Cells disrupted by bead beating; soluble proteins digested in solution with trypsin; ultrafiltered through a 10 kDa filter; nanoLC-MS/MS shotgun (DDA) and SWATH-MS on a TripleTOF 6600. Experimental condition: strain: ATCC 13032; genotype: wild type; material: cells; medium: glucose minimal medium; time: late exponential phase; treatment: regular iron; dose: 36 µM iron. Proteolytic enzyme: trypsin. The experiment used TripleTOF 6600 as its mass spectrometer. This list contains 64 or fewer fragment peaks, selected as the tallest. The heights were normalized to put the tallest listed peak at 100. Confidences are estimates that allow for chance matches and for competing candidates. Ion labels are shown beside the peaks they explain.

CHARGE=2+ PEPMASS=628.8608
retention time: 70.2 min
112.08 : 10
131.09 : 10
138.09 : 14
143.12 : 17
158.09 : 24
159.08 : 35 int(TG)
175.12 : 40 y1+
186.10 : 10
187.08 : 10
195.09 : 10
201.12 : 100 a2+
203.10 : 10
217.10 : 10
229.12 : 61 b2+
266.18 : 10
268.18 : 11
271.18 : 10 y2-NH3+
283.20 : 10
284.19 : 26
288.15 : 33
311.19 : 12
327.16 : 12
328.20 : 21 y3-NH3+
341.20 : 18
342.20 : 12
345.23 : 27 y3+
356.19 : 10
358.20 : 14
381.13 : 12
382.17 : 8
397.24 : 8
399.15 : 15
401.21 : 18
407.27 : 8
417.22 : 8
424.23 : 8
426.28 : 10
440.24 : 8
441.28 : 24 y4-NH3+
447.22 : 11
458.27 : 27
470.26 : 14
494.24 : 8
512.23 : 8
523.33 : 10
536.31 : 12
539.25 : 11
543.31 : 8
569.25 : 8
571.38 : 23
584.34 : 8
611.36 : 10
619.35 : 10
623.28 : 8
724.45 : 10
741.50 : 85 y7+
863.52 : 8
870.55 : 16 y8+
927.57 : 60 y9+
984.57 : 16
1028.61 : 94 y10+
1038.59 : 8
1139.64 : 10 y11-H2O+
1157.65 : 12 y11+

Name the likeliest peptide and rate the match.
VETGELGIIGLR (prob. 99%)

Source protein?
Carbonic anhydrase (Cgl2670, Q8NMA8), residues 179 to 190.

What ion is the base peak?
m/z: 201.12 | Ion: a2+ | Description: the first 2 residues (VE), charge 1+, minus CO

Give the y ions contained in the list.
y1, y3, y7, y8, y9, y10 and y11.

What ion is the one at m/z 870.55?
The ion y8+ accounts for m/z 870.55: the last 8 residues (ELGIIGLR), charge 1+.